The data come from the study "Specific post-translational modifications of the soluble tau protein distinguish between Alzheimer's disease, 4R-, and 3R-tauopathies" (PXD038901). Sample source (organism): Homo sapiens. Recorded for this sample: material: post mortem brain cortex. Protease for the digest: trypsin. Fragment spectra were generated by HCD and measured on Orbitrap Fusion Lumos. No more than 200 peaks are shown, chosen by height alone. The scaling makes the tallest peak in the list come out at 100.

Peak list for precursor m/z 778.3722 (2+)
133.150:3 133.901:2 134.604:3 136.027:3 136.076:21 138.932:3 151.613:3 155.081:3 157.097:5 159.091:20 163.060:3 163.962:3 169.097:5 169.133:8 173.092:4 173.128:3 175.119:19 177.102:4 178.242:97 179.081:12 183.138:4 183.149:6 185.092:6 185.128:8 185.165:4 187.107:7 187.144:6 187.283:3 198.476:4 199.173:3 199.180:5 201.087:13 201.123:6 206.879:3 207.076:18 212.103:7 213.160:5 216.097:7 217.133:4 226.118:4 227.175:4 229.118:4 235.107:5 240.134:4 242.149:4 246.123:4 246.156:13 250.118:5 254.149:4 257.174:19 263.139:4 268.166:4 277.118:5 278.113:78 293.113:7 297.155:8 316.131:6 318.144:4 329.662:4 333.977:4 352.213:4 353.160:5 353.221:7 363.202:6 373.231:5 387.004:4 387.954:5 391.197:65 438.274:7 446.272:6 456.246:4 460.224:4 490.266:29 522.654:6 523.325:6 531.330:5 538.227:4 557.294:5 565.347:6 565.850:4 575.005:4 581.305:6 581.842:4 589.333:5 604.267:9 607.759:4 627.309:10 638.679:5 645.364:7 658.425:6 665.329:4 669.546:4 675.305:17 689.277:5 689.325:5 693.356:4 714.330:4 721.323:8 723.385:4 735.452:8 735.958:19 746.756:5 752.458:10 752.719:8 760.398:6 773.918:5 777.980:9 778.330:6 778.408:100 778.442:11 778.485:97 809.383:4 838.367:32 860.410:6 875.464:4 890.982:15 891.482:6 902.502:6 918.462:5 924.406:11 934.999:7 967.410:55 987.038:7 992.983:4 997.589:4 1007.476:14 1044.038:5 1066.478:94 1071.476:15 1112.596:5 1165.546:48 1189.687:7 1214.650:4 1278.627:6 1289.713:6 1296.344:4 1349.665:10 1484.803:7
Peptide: [Carbamyl]-YALVVEYANEDAR
Confidence: probable
Monoisotopic mass: 1554.7314 Da
Explained intensity: 38%
Cleavages seen: 10 of 12
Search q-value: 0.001
Order not fixed by the main ion series: N9-D11
Ions assigned: y9 (1066.478); b2 (278.113); b3 (391.197); y8 (967.410); y10 (1165.546); y7 (838.367); b4 (490.266); Y immonium (136.076); y1 (175.119); b1 (207.076); y6 (675.305); y2 (246.156); a1 (179.081); y12 (1349.665); y5 (604.267); int. AL (185.128); int. EY (293.113); int. VE-28 (201.123); a3 (363.202); y11 (1278.627); int. YA (235.107); int. LV (213.160); a2 (250.118); b5 (589.333); int. LV-28 (185.165); int. VE (229.118)